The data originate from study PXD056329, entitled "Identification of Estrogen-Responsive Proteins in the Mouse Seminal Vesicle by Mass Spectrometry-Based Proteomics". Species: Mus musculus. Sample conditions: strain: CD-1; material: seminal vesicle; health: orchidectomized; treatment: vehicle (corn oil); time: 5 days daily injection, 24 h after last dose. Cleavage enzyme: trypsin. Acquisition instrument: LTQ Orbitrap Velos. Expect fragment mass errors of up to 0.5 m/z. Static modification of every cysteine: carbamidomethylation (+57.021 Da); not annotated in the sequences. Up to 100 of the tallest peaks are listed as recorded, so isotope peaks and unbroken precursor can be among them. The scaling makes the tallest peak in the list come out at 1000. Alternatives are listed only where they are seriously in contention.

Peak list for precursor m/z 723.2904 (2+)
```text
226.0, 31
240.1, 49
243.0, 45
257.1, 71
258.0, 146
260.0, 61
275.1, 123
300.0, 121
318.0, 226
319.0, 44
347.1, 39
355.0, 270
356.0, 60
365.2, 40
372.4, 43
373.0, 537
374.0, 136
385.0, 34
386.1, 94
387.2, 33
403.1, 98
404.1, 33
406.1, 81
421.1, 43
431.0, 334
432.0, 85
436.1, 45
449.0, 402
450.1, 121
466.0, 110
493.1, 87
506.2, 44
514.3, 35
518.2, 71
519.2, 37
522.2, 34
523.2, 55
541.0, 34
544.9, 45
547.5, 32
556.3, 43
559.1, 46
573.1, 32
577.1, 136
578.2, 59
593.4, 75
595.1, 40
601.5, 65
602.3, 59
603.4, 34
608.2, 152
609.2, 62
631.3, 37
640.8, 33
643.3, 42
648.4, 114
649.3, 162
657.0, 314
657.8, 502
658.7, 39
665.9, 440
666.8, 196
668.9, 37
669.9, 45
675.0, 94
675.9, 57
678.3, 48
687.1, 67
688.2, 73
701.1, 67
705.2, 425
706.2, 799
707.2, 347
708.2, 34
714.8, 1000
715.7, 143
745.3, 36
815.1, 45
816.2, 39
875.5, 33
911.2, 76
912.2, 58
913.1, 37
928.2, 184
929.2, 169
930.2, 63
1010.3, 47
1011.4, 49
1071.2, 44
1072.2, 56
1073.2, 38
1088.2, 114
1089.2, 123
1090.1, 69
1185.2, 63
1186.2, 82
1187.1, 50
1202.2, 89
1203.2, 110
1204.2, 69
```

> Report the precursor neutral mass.
The expression (m/z − 1.00728) × 2 evaluates to 1444.566 Da.

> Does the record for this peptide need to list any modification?
The answer is no.

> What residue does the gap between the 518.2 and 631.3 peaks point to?
The step is 113.1; leucine or isoleucine (L/I) has residue mass 113.1 and matches it.

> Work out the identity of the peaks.
373.0  y6++
436.1  b3+
518.2  y4+
573.1  b4+
631.3  y5+
665.9  b10++
701.1  b5+
815.1  b6+
928.2  b7+
1088.2  b8+

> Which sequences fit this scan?
CCDHQNLCNKP - 99%

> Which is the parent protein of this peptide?
Prostate and testis expressed protein 14 (Pate14, Q3UN54), residues 89 to 99.

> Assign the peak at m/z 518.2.
Peak at m/z 518.2, assigned y4+: the last 4 residues (CNKP), charge 1+.